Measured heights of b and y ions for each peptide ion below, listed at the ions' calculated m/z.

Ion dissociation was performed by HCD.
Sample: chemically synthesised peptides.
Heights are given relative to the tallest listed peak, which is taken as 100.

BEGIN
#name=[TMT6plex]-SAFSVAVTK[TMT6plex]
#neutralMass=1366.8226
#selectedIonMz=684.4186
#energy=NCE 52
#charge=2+
M/Z	Rel. Int.	label
317.202	100	b1+
376.276	30	y1+
388.239	93	b2+
477.323	23	y2+
535.308	65	b3+
576.392	7	y3+
622.340	78	b4+
647.429	7	y4+
721.408	21	b5+
792.445	10	b6+
END

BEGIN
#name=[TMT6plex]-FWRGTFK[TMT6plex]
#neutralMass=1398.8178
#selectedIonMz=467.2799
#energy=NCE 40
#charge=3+
M/Z	Rel. Int.	label
262.176	2	y2++
360.213	13	b3++
376.276	100	y1+
377.239	67	b1+
388.724	3	b4++
419.261	4	y5++
439.248	3	b5++
512.300	12	y6++
523.344	68	y2+
563.318	35	b2+
624.392	21	y3+
681.413	52	y4+
719.419	2	b3+
776.440	7	b4+
1024.557	4	b6+
END

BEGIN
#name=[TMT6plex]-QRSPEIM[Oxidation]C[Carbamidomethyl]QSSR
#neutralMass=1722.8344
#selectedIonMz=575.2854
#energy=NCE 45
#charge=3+
M/Z	Rel. Int.	label
175.119	75	y1+
257.669	62	b2++
262.151	18	y2+
301.185	18	b3++
349.183	25	y3+
349.711	3	b4++
358.229	33	b1+
414.232	100	b5++
470.774	34	b6++
477.242	34	y4+
514.330	6	b2+
544.292	9	b7++
637.272	54	y5+
827.457	27	b5+
940.541	8	b6+
END

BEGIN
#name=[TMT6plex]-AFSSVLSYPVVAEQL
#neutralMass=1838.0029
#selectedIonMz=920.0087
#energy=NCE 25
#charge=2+
M/Z	Rel. Int.	label
132.102	3	y1+
260.160	47	y2+
301.207	3	b1+
389.203	10	y3+
460.240	15	y4+
535.308	4	b3+
559.309	15	y5+
622.340	4	b4+
721.408	23	b5+
755.430	53	y7+
834.492	41	b6+
918.493	10	y8+
921.524	55	b7+
1084.588	100	b8+
1118.609	3	y10+
1280.709	41	b10+
1379.777	32	b11+
1450.814	19	b12+
1579.857	19	b13+
END

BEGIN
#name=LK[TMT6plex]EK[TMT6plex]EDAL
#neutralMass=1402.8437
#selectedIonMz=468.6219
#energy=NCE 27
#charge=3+
M/Z	Rel. Int.	label
132.102	26	y1+
203.139	23	y2+
236.178	5	b2++
300.700	5	b3++
318.166	3	y3+
447.209	2	y4+
467.258	2	y6++
471.349	33	b2+
479.328	55	b4++
543.850	66	b5++
600.392	3	b3+
601.363	100	b6++
636.882	77	b7++
645.887	14	y7++
804.466	4	y5+
933.509	3	y6+
END

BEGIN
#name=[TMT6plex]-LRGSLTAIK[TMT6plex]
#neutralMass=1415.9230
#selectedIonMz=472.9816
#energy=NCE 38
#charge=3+
M/Z	Rel. Int.	label
245.184	3	y2++
250.181	9	b2++
278.692	5	b3++
322.208	9	b4++
343.254	5	b1+
376.276	100	y1+
378.750	5	b5++
429.274	20	b6++
464.793	27	b7++
489.360	47	y2+
499.355	2	b2+
521.335	9	b8++
537.845	1	y8++
560.397	33	y3+
643.409	4	b4+
661.445	18	y4+
756.493	2	b5+
774.529	2	y5+
857.541	3	b6+
918.582	3	y7+
928.578	9	b7+
1041.662	4	b8+
END